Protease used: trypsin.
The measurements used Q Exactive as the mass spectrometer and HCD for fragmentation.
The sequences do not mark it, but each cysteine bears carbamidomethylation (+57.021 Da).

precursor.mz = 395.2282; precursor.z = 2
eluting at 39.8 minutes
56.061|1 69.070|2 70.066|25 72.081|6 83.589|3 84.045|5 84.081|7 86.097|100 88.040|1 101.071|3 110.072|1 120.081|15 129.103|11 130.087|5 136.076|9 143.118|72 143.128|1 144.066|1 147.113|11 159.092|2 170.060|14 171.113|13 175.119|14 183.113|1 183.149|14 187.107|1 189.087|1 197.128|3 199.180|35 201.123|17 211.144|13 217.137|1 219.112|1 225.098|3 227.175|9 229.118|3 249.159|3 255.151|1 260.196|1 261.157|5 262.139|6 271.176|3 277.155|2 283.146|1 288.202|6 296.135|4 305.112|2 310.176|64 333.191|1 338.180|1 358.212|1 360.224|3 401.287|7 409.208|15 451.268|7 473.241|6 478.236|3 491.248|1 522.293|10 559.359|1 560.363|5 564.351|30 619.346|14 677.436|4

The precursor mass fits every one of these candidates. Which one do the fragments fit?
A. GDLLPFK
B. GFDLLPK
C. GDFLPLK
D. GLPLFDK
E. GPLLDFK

Choice D (GLPLFDK). Ion types: b and y; matched: 1 for A, 1 for B, 2 for C, 7 for D and 3 for E.

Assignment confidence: probable
What each peak is: 147.113 y1 +K | 262.139 y2 +D | 409.208 y3 +F | 522.293 y4 +L | 619.346 y5 +P | 310.176 y5^2+ | 171.113 b2 +GL | 129.103 y1-H2O | 130.087 y1-NH3 | 143.118 a2 | 183.149 internal LP-CO | 211.144 internal LP | 358.212 internal PLF | 473.241 internal PLFD | 70.066 immonium P | 84.081 immonium K-NH3 | 86.097 immonium L/I | 88.040 immonium D | 120.081 immonium F